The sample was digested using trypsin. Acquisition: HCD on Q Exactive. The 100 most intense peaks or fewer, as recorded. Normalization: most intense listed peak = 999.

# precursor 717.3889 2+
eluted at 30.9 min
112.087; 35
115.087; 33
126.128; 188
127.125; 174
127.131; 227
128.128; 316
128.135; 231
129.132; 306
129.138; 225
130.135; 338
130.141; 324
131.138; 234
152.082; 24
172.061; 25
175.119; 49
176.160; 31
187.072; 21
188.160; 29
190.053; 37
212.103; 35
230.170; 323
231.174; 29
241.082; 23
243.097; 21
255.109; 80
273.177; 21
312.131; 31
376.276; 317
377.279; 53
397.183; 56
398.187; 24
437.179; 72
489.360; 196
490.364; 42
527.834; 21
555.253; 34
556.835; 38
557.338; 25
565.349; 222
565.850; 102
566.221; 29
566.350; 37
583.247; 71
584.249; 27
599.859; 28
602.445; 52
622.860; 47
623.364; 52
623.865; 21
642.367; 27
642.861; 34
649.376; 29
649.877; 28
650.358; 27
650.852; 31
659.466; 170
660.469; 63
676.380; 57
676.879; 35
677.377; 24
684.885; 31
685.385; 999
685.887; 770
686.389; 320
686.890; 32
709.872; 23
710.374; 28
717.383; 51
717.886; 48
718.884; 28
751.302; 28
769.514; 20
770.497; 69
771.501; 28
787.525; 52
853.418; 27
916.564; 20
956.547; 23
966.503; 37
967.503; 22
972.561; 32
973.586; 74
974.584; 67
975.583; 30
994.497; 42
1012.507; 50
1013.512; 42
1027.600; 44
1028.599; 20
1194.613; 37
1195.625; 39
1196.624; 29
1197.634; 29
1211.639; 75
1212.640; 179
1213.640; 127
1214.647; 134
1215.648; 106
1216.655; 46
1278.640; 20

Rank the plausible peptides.
[Acetyl]-M[Oxidation]DRGEQGLLK[TMT6plex]
Confidence: confident

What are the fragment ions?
[(376.276, "y1"), (489.360, "y2"), (602.445, "y3"), (659.466, "y4"), (787.525, "y5"), (916.564, "y6"), (973.586, "y7"), (565.349, "y8++"), (622.860, "y9++"), (190.053, "b1"), (770.497, "y5-NH3"), (556.835, "y8-NH3++"), (241.082, "b2-CH4SO"), (397.183, "b3-CH4SO"), (583.247, "b5-CH4SO"), (994.497, "b9-CH4SO"), (685.385, "precursor-CH4SO++"), (717.383, "precursor++"), (112.087, "immonium R-NH3"), (230.170, "intact tag"), (126.128, "tag reporter"), (127.125, "tag reporter"), (127.131, "tag reporter"), (128.128, "tag reporter"), (128.135, "tag reporter"), (129.132, "tag reporter"), (129.138, "tag reporter"), (130.135, "tag reporter"), (130.141, "tag reporter"), (131.138, "tag reporter"), (231.174, "intact tag isotope"), (377.279, "y1 isotope"), (398.187, "b3-CH4SO isotope"), (490.364, "y2 isotope"), (557.338, "y8-NH3++ isotope"), (565.850, "y8++ isotope"), (566.350, "y8++ 2nd isotope"), (584.249, "b5-CH4SO isotope"), (623.364, "y9++ isotope"), (623.865, "y9++ 2nd isotope"), (660.469, "y4 isotope"), (685.887, "precursor-CH4SO++ isotope"), (686.389, "precursor-CH4SO++ 2nd isotope"), (686.890, "precursor-CH4SO++ 3rd isotope"), (717.886, "precursor++ isotope"), (771.501, "y5-NH3 isotope"), (974.584, "y7 isotope"), (975.583, "y7 2nd isotope")]

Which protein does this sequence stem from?
Isoform 2 of Tumor protein D52 (Tpd52, Q62393-2), residues 1 to 10 (not unique: other genes encoding it, 2).

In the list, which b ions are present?
b1.